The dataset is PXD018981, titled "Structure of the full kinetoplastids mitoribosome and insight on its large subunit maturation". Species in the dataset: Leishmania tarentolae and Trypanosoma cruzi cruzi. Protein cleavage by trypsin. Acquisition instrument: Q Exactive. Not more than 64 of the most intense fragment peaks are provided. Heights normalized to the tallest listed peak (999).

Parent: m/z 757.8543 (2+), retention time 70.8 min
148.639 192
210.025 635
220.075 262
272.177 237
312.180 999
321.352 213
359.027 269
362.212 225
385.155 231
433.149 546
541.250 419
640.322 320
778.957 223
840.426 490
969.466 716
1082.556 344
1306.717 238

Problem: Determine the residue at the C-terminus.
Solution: Arginine (R)

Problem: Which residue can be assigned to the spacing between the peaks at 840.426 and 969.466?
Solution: For a gap of 129.040, the match is glutamate (E), with residue mass 129.043.

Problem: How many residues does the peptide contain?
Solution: Peptide length = 13 residues.

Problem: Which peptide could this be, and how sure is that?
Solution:
1. C[+57.0215]SGQIESIVNDHR - 0.99

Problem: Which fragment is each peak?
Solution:
* 220.075 = a2
* 312.180 = y2
* 433.149 = b4
* 541.250 = y4
* 640.322 = y5
* 840.426 = y7
* 969.466 = y8
* 1082.556 = y9

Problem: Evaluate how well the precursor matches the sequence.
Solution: Using the theoretical m/z of 757.8544, one obtains an error of -0.2 ppm.

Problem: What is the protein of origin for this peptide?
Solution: Putative 2-oxoglutarate dehydrogenase subunit (C3747_9g293, A0A2V2XGN7, Trypanosoma cruzi), residues 881 to 893 (shared; other genes: 3).